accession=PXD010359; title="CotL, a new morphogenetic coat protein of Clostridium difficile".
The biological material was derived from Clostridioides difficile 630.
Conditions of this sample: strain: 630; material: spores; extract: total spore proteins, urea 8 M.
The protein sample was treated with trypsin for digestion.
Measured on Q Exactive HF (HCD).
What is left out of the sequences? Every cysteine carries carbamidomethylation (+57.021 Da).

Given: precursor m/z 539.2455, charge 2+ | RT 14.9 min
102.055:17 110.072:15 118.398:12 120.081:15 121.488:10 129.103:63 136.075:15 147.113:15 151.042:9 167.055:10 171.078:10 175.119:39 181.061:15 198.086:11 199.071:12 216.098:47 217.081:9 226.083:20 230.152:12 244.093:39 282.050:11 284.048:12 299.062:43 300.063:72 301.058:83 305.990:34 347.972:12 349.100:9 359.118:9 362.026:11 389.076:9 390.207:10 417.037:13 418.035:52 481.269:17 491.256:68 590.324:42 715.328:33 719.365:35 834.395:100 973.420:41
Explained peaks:
- immonium E, 102.06
- y1, 175.12
- a2, 216.10
- b2-H2O, 226.08
- b2, 244.09
- b3, 359.12
- y3, 390.21
- y4, 491.26
- y5, 590.32
- y6, 719.37
- y7, 834.40
Sequence: NEDEVTQSR, 99%
Mods: none | Monoisotopic mass: 1076.4734 Da | Error: +2.8 ppm | Matched intensity: 38% | Bond coverage: 6 of 8 | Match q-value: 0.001 | Residues whose order the peaks leave open: N1-E2, Q7-S8